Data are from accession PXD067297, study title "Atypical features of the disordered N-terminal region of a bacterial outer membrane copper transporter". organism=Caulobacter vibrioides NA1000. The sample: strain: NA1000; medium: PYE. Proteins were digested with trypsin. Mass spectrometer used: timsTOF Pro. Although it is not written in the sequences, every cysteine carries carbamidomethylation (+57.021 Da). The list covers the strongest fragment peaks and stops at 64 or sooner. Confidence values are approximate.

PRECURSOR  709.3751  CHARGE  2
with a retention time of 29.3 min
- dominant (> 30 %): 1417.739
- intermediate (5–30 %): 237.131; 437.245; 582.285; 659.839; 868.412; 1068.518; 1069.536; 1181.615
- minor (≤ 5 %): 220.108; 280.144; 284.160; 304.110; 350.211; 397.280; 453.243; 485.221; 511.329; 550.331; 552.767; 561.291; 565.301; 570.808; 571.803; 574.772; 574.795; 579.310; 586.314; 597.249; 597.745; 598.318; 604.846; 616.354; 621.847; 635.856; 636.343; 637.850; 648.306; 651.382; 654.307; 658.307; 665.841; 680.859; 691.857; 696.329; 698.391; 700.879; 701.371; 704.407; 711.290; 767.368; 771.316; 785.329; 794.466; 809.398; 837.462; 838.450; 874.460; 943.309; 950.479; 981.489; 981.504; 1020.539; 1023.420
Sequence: VHLSLTANPSHLE 0.99
Mods: none
Formula: C62H100N18O20
Calculated monoisotopic mass: 1416.7361 Da
Explained intensity: 62%
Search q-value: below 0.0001
Source protein: 2-oxoglutarate dehydrogenase E1 component (sucA, A0A0H3C4B5)
Location: 348-360
Protein's organism: Caulobacter vibrioides
Measured neutral mass: 1416.736 Da
Cleavage: one end was not made by the enzyme
Order taken from the database: P9-S10
Fragment annotation: 582.285 (y5); 696.329 (y6 +N); 767.368 (y7 +A); 868.412 (y8 +T); 981.504 (y9 +L); 1068.518 (y10 +S); 1181.615 (y11 +L); 659.839 (y12++ +H); 237.131 (b2 +VH); 437.245 (b4 +LS); 550.331 (b5 +L); 651.382 (b6 +T); 1020.539 (b10); 579.310 (b11++ +H); 635.856 (b12++ +L); 704.407 (b7-H2O); 1417.739 (parent)